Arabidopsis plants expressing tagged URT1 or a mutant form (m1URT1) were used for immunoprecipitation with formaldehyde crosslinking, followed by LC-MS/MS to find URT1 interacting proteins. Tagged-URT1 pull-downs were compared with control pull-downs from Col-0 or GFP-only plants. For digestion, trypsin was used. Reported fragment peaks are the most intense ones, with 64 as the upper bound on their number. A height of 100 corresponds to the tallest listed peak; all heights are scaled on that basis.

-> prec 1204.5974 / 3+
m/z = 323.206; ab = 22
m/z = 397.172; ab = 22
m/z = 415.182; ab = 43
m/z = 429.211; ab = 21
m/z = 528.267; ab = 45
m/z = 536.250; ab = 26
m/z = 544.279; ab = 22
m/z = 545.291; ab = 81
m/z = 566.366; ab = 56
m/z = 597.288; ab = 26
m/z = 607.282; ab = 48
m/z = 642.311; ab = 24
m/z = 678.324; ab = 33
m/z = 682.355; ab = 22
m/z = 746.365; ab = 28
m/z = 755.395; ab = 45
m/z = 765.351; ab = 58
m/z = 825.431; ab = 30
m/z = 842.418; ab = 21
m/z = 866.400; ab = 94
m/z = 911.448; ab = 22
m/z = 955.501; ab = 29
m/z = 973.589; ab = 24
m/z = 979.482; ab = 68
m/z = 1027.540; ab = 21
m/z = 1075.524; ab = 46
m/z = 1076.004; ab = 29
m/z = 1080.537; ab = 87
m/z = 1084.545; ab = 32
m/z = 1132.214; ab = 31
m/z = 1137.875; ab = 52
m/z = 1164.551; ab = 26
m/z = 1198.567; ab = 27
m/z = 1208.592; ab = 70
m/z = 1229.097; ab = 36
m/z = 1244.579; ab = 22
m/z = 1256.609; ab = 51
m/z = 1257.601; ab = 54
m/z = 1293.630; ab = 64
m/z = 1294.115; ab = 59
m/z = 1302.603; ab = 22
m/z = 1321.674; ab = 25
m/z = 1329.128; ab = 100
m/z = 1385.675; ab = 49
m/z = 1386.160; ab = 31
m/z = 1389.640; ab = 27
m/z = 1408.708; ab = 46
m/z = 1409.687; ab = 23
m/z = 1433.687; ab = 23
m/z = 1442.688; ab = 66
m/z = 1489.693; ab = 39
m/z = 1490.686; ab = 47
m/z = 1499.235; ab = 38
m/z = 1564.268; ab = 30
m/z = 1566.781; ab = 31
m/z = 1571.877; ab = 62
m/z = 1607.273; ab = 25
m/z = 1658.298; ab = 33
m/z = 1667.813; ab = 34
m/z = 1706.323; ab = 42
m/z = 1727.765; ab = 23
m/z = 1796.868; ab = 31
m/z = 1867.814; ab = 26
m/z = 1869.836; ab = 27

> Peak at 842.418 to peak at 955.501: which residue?
Subtraction gives 113.083, which matches the residue mass of leucine or isoleucine (L/I) (113.084).

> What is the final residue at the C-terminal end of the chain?
R, that is, arginine.

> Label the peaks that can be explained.
int. PTSE: 415.182
int. PTSEL: 528.267
y4: 536.250
b6-H2O: 597.288
y5: 607.282
int. PTSELN: 642.311
y6: 678.324
y14-H2O++: 746.365
y7: 765.351
b8: 842.418
y8: 866.400
b9: 955.501
y9: 979.482
y21-H2O++: 1075.524
y10: 1080.537
y21++: 1084.545
parent-H2O+++: 1198.567
y11: 1208.592
y24++: 1229.097
b25-H2O++: 1257.601
y25++: 1293.630
y12: 1321.674
y26++: 1329.128
y27++: 1385.675
y13: 1408.708
y28-H2O++: 1433.687
y28++: 1442.688
y29++: 1499.235
y15: 1566.781
y31++: 1607.273
y16: 1667.813
y33++: 1706.323
y17: 1796.868

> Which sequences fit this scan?
SLPTSELNLAESSDAATKETGTSLQTLTSAATMER
Posterior probability: 99%

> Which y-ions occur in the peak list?
y4, y5, y6, y7, y8, y9, y10, y11, y12, y13, y15, y16, y17, y21, y24, y25, y26, y27, y28, y29, y31 and y33.

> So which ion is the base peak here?
Peak m/z 1329.128 -> y26++: the last 26 residues (AESSDAATKETGTSLQTLTSAATMER), charge 2+.

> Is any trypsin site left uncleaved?
The number of missed sites is 1: after K18.